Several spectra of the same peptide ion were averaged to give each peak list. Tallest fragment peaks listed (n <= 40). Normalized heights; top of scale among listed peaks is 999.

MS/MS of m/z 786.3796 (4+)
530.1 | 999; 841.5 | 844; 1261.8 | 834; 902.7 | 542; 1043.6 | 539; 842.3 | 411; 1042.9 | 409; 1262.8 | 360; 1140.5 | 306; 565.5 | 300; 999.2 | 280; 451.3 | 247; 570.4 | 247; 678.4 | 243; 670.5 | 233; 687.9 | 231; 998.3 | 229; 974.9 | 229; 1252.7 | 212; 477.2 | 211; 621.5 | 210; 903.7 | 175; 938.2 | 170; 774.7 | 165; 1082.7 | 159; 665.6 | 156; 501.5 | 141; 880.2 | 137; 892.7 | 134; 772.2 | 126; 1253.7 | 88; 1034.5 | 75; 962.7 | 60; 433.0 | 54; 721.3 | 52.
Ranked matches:
1. [+304.2054]-GDGC[+57.0215]QMEGISNEAC[+57.0215]SLAGHWGLGK[+304.2054], 99%
PTMs: an iTRAQ 8-plex tag on the N-terminus, carbamidomethylation on C4, carbamidomethylation on C14 and an iTRAQ 8-plex tag on K24
Molecular formula: C117[13C]14H208N38[15N]2O43S3
Cleavages seen: 13 of 23
Protein: Transketolase-1, chloroplastic (TKL-1, Q8RWV0)
Order not shown by the fragments: G1-D2, G3-Q5, M6-E7, I9-S10, N11-C14, S15-L16, L22-G23
Identified fragments: y5++ = 433.0 | y1 = 451.3 | b2 = 477.2 | y6++ = 501.5 | y7++ = 530.1 | y8++ = 565.5 | b8++ = 570.4 | y3 = 621.5 | y10++ = 665.6 | b10++ = 670.5 | y4 = 678.4 | y17+++ = 687.9 | y19+++ = 774.7 | y14++ = 902.7 | b17++ = 1042.9 | b7 = 1082.7 | b9 or b21-H2O++ = 1252.7 | b21++ = 1261.8

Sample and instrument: Source species: Arabidopsis thaliana. The data were collected using CID fragmentation. The fragment scans are low resolution (about ±0.5 m/z).